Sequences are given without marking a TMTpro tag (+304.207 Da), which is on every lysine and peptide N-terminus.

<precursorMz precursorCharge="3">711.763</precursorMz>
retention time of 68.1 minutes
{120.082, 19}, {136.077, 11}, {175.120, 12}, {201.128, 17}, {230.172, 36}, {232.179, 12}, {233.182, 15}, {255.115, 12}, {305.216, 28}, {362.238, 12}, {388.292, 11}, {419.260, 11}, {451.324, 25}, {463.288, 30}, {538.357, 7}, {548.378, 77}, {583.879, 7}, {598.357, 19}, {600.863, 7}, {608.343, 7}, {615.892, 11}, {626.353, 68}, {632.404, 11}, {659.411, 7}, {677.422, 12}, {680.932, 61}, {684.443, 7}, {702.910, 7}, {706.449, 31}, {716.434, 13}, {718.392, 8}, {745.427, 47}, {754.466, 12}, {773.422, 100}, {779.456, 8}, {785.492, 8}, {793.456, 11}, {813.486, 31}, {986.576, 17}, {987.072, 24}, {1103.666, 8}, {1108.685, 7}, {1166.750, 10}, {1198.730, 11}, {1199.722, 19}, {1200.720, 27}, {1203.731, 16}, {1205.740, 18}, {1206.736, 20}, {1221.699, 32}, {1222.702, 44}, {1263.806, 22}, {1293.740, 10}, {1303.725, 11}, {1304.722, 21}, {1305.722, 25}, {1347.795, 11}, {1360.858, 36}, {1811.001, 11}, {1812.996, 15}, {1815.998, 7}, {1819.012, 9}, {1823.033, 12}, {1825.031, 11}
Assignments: 120.082 imm(F), 136.077 imm(Y), 305.216 whole tag, 362.238 b1, 451.324 y1, 463.288 b2, 548.378 y2, 583.879 y5^2, 598.357 a3, 608.343 b3-H2O, 626.353 b3, 632.404 y6^2, 659.411 y3-H2O, 677.422 y3, 680.932 y7^2, 684.443 internal PPGK, 716.434 internal PGKE, 745.427 a4, 754.466 y8^2, 773.422 b4, 793.456 b9^2, 813.486 internal PPGKE, 1166.750 y5, 1263.806 y6, 1360.858 y7
Best match: GTYFPPGKEPK
P(correct): 99%
PTMs: only the fixed ones
Molecular formula: C82[13C]21H160N16[15N]6O25
Theoretical neutral mass: 2132.2452 Da
Backbone bonds with an ion: 9 of 10
Source protein: Probable ATP-dependent RNA helicase DDX46 (Ddx46, Q569Z5)
Observed mass: 2132.267 Da
Order not fixed by the main ion series: G7-K8

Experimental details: Origin (species): Mus musculus. Experimental condition: run type: fraction series; material: neocortex; fraction: basic pH fraction 20. Digestion: trypsin. The mass spectrometer used was Orbitrap Exploris 480, with HCD as the fragmentation method.